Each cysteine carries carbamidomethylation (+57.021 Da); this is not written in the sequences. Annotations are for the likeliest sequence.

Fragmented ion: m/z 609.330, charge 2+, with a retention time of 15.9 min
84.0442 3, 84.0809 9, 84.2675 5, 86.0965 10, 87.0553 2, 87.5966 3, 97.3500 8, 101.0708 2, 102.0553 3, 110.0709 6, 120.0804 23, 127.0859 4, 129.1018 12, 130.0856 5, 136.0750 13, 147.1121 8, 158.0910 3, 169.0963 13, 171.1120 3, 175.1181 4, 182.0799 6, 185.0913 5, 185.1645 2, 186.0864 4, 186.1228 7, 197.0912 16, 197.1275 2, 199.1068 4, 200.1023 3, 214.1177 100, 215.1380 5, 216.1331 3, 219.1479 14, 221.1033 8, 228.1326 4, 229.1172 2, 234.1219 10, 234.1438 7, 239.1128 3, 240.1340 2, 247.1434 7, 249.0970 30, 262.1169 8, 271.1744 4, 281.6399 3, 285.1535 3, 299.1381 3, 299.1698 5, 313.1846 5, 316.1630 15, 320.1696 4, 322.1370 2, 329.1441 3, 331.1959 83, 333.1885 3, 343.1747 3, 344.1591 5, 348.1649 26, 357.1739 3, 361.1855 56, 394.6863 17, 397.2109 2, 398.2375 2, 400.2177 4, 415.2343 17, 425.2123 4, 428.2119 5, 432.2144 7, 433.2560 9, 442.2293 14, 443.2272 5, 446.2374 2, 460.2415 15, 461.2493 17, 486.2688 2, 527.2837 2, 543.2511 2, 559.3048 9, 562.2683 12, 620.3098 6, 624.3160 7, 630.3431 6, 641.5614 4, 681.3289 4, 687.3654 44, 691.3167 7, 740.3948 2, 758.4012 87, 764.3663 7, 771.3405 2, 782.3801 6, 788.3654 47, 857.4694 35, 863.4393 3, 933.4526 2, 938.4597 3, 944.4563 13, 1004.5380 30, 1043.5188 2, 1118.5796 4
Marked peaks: 147.1121 is y1 +K, 234.1438 is y2 +S, 331.1959 is y3 +P, 460.2415 is y4 +E, 559.3048 is y5 +V, 630.3431 is y6 +A, 687.3654 is y7 +G, 758.4012 is y8 +A, 857.4694 is y9 +V, 1004.5380 is y10 +F, 1118.5796 is y11 +N, 214.1177 is b2 +VN, 361.1855 is b3 +F, 129.1018 is y1-H2O, 130.0856 is y1-NH3, 216.1331 is y2-H2O, 313.1846 is y3-H2O, 442.2293 is y4-H2O, 197.0912 is b2-NH3, 343.1747 is b3-H2O, 344.1591 is b3-NH3, 443.2272 is b4-NH3, 186.1228 is a2, 333.1885 is a3, 171.1120 is VA internal, 185.0913 is PS internal, 200.1023 is AGA internal, 219.1479 is FV-CO internal, 228.1326 is VAG internal, 229.1172 is VE internal, 234.1219 is NF-CO internal, 247.1434 is FV internal, 262.1169 is NF internal, 299.1698 is VAGA internal, 357.1739 is GAVE internal, 84.0442 is imm E-H2O, 84.0809 is imm K-NH3, 87.0553 is imm N, 102.0553 is imm E, 120.0804 is imm F
ID: VNFVAGAVEPSK
Reliability: very high
Formula: C55H88N14O17
Theoretical neutral mass: 1216.6452 Da
Intensity explained: 61%
Bond coverage: 11 of 11
Protein: V-type proton ATPase subunit a (TCIRG1, A0A8C0S1E8)
Neutral mass: 1216.645 Da
Order taken from the database: none

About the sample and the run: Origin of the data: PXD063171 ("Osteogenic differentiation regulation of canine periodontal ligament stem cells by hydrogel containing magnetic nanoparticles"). The material is from Canis lupus lupus. The study tests whether an injectable silk fibroin hydrogel containing magnetic nanohydroxyapatite and/or osteogenic growth peptide promotes osteogenic differentiation of canine periodontal ligament stem cells. Proteomics of cells cultured with the different hydrogel formulations was used to identify the signalling pathways involved. The sample: material: periodontal ligament stem cells. Protein cleavage by trypsin. Instrument: Q Exactive.